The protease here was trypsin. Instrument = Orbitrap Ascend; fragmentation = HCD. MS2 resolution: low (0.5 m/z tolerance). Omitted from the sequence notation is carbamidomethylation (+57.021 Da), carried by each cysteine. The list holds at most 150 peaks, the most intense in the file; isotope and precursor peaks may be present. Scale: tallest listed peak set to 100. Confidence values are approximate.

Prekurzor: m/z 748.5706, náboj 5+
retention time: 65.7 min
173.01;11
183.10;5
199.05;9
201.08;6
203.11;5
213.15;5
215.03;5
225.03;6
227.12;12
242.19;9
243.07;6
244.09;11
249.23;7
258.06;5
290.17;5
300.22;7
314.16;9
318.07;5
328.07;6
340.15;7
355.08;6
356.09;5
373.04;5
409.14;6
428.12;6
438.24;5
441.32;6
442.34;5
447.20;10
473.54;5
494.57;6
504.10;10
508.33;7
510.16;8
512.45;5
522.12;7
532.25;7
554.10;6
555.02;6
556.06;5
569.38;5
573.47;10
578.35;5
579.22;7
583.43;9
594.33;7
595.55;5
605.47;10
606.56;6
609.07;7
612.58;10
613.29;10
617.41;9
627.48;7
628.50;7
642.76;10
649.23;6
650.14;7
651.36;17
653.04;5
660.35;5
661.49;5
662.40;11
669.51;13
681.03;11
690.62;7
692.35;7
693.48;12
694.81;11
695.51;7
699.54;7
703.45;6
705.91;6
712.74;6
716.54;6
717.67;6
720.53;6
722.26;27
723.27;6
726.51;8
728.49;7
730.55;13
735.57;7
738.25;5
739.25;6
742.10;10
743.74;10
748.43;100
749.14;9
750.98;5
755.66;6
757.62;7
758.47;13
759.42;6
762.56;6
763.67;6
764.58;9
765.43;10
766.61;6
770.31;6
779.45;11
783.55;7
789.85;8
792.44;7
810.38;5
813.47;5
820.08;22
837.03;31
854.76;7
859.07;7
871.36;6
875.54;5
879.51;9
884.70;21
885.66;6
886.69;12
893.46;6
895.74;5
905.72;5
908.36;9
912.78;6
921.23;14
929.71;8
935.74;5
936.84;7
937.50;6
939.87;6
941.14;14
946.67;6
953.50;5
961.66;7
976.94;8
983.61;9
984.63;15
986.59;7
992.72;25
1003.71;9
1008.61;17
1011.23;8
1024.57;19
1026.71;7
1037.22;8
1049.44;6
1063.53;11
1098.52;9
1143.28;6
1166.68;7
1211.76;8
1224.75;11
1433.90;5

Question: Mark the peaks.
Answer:
242.19 y2 +GR[Label:13C(6)15N(4)]
628.50 y5 +CII
765.43 y6 +H
937.50 y8 +GD
1024.57 y9 +S
1224.75 y11 +SL
669.51 y12++ +I
820.08 y15++ +DSV
884.70 y16++ +E
941.14 y17++ +I
984.63 y18++ +S
693.48 b7
792.44 b8 +V
893.46 b9 +T
837.03 b17++
886.69 b18++ +V
766.61 y6 isotope

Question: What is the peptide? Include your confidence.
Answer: HVGDLGNVTADK[Label:13C(6)15N(2)]DGVADVSIEDSVISLSGDHCIIGR[Label:13C(6)15N(4)]
Certainty: high
Close rivals: none

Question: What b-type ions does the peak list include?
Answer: b7, b8, b9, b17 and b18.